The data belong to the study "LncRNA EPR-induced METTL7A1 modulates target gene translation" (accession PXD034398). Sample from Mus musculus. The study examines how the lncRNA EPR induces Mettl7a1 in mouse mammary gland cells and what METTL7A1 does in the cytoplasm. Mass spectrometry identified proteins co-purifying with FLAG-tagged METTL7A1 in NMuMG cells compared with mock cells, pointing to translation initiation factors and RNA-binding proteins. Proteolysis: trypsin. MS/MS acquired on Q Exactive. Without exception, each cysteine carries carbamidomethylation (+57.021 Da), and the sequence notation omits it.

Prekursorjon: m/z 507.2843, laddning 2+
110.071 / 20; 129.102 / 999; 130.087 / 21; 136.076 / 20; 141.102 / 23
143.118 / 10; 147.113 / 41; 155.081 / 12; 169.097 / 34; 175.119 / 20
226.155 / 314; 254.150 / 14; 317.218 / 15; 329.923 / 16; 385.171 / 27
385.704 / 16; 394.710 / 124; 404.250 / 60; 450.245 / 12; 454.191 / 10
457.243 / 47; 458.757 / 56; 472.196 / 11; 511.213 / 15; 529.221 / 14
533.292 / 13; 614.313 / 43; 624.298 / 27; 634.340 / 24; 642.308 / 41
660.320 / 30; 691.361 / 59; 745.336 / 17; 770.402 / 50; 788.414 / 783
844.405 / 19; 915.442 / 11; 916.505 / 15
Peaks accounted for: 147.11 [y1 +K], 317.22 [y3 +GL], 404.25 [y4 +S], 533.29 [y5 +E], 634.34 [y6 +T], 691.36 [y7 +G], 788.41 [y8 +P], 394.71 [y8 2+], 916.51 [y9 +K], 458.76 [y9 2+], 226.16 [b2 +PK], 129.10 [y1-H2O], 130.09 [y1-NH3], 770.40 [y8-H2O], 385.70 [y8-H2O 2+], 450.25 [y9-NH3 2+], 155.08 [internal PG], 385.17 [internal PGTE], 529.22 [internal PGTESG]
Sequences that fit:
1) PKPGTESGLK, probability 99%
Modifications: none
Molecular formula: C44H76N12O15
Calculated monoisotopic mass: 1012.5553 Da
Intensity explained: 86%